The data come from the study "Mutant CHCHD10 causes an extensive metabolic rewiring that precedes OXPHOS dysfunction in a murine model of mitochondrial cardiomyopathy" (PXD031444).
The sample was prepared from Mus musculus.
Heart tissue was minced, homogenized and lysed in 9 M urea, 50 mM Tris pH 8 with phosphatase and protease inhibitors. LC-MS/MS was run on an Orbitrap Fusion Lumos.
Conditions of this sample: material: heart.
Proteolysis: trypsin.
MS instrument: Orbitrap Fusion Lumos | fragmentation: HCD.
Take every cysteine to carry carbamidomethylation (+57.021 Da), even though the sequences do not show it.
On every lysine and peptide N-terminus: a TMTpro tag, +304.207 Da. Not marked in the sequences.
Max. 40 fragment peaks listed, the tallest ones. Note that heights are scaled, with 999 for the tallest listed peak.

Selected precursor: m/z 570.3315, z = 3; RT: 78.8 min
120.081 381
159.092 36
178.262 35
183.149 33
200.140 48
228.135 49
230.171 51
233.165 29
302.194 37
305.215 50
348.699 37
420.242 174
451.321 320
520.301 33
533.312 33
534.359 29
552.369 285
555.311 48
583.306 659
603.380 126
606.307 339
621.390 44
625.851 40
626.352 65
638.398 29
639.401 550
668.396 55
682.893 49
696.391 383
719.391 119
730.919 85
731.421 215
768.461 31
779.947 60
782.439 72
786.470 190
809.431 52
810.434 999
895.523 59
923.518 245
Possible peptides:
1. DYINLFSTK: high, 99%
Mods: only the fixed ones | Elemental formula: C67[13C]14H127N13[15N]4O22 | Explained intensity: 76% | Bond coverage: 8 of 8 | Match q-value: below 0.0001 | Protein's organism: Mus musculus | Observed mass: 1707.973 Da | Order not shown by the fragments: none
Peak identities:
F immonium: 120.081
internal IN-CO: 200.140
internal IN: 228.135
whole tag: 305.215
b1: 420.242
y1: 451.321
y2-H2O: 534.359
y2: 552.369
a2: 555.311
b2: 583.306
y3-H2O: 621.390
y3: 639.401
a3: 668.396
b3: 696.391
y4-H2O: 768.461
a4: 782.439
y4: 786.470
b4: 810.434
a5: 895.523
b5: 923.518